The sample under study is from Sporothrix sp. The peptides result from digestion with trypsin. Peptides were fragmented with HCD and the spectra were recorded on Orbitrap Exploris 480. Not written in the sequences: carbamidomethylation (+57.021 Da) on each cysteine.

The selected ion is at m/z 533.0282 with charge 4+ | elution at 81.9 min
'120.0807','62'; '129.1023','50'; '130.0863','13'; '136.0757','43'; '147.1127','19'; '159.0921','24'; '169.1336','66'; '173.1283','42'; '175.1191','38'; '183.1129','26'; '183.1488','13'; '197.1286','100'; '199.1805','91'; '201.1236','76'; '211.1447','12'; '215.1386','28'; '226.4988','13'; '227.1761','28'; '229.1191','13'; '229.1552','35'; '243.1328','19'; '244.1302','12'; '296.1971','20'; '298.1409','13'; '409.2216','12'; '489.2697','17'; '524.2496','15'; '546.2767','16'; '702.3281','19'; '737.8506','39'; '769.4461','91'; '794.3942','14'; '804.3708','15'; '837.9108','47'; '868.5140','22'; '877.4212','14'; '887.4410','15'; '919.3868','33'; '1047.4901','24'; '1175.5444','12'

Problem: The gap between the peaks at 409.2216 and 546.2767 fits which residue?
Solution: The gap amounts to 137.0551; the matching residue is histidine (H) at residue mass 137.0589.

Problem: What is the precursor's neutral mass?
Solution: 2128.084 Da, found by subtracting 1.00728 from the m/z and multiplying the difference by 4.

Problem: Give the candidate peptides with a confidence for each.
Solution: IIEVSLADLQKDEEHSFR
Confidence in the match: 99%

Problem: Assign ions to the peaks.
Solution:
m/z 120.0807: immonium F
m/z 175.1191: y1
m/z 199.1805: a2
m/z 227.1761: b2
m/z 409.2216: y3
m/z 524.2496: y8²⁺
m/z 546.2767: y4
m/z 702.3281: y11²⁺
m/z 737.8506: y12²⁺
m/z 794.3942: y13²⁺
m/z 804.3708: y6
m/z 837.9108: y14²⁺
m/z 887.4410: y15²⁺
m/z 919.3868: y7
m/z 1047.4901: y8
m/z 1175.5444: y9

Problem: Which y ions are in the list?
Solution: y1, y3, y4, y6, y7, y8, y9, y11, y12, y13, y14 and y15.